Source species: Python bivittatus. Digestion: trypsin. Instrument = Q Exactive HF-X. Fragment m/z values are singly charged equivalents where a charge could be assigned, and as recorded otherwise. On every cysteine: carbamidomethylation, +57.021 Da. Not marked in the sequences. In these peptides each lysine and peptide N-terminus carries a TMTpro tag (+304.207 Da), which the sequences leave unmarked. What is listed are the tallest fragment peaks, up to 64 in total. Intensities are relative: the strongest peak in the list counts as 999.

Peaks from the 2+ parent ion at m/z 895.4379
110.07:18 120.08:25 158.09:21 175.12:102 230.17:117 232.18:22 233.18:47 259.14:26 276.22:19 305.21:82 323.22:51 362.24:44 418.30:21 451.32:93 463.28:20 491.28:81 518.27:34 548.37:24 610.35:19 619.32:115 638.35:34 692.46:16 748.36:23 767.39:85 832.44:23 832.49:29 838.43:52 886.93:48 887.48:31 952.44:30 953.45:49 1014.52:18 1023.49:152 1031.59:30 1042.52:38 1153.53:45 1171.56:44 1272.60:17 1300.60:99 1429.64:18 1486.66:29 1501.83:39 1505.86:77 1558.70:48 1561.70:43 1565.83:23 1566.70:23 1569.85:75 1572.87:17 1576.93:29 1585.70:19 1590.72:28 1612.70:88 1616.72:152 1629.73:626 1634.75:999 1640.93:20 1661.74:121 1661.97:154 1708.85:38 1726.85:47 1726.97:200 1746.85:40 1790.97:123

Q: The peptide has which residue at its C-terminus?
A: Arginine, symbol R.

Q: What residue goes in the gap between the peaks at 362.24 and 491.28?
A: It works out to 129.04, which fits glutamate (E) (residue mass 129.04).

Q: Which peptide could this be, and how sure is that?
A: GEFEAGFETGGQTR
Est. probability: 99%

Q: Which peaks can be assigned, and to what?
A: 120.08 F immonium, 158.09 y1-NH3, 175.12 y1, 259.14 y2-NH3, 305.21 cleaved tag, 362.24 b1, 463.28 a2, 491.28 b2, 518.27 y5, 610.35 a3, 619.32 y6, 638.35 b3, 748.36 y7, 767.39 b4, 838.43 b5, 886.93 prec-NH3^2, 952.44 y9, 1014.52 a7, 1023.49 y10, 1042.52 b7, 1171.56 b8, 1272.60 b9

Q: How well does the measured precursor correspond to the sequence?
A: Since the calculated m/z is 895.4374, the error works out to +0.5 ppm.